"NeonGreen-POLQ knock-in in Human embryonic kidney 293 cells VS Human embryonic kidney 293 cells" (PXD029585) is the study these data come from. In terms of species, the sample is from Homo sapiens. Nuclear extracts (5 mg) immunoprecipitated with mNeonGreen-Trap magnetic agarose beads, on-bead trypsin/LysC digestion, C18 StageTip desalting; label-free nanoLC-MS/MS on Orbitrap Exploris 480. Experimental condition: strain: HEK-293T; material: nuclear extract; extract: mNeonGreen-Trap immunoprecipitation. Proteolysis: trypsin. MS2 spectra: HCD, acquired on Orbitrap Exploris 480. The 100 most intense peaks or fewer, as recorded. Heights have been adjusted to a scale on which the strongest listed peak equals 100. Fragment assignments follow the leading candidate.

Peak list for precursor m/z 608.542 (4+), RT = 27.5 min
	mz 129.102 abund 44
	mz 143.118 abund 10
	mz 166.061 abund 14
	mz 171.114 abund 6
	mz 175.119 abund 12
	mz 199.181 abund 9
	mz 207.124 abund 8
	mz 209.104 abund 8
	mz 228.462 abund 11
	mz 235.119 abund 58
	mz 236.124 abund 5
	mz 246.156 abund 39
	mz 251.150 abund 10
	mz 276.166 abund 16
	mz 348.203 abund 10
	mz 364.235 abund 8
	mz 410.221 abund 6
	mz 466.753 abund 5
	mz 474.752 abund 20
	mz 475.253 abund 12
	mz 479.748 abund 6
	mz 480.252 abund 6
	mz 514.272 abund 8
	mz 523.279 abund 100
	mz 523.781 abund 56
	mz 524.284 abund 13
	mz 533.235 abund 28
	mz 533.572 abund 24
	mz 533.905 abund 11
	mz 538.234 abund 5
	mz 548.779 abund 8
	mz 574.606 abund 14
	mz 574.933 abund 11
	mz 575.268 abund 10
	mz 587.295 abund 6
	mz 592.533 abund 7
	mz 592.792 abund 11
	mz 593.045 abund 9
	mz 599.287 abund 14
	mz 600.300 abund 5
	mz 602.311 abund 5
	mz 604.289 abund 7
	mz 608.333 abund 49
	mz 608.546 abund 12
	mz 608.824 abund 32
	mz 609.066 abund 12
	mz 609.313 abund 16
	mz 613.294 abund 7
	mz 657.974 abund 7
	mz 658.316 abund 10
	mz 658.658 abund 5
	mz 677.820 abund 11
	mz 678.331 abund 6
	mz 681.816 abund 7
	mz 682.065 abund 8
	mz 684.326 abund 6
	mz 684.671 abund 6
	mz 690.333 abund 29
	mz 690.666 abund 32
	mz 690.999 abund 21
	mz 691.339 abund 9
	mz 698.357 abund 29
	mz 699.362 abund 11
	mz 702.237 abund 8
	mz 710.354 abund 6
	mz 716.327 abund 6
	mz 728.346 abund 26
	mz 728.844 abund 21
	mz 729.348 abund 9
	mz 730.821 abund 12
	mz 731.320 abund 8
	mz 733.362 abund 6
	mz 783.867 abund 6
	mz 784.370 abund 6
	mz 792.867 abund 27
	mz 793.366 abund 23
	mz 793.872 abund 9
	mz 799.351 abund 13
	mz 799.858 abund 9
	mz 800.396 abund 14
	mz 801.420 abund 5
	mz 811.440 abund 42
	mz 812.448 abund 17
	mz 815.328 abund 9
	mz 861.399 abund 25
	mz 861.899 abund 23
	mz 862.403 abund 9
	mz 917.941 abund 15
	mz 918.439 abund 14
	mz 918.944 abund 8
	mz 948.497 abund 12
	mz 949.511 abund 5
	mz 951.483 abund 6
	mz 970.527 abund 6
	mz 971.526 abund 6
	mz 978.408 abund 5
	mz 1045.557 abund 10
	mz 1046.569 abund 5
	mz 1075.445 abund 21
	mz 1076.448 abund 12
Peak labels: 690.666 [y16^3 13C], 690.333 [y16^3], 792.867 [y12^2], 728.346 [y11^2], 861.399 [y13^2], 793.366 [y12^2 13C], 861.899 [y13^2 13C], 728.844 [y11^2 13C], 690.999 [y16^3 13C2], 276.166 [y2], 917.941 [y14^2], 574.606 [y13^3], 918.439 [y14^2 13C], 608.546 [precursor^4], 175.119 [y1], 677.820 [y10^2], 348.203 [PHL internal], 862.403 [y13^2 13C2], 729.348 [y11^2 13C2], 691.339 [y16^3 13C3], 793.872 [y12^2 13C2], 548.779 [y8^2], 918.944 [y14^2 13C2], 613.294 [y9^2], 604.289 [precursor-NH3^4], 657.974 [y15^3], 783.867 [y12-H2O^2], 784.370 [y12-H2O^2 13C], 710.354 [b6], 951.483 [y7-NH3]
Peptide: M(ox)SKPHLHETEEQPYFRETR - almost certain
Mods: oxidation on M1 | Chemical formula: C105H159N31O34S | Calculated monoisotopic mass: 2430.1386 Da | Explained intensity: 29% | Protein: Zinc finger protein 652 (ZNF652, Q9Y2D9) | Position in protein: 67-85 | Organism: Homo sapiens | Order not fixed by the main ion series: M1-K3, Q12-E17
Likely interfering peptide: GIPHLVTHDAR/2 at m/z 608.33, with 171.114 [b2], 246.156 [y2], 599.287 [y5], 698.357 [y6], 811.440 [y7], 948.497 [y8], 1045.557 [y9]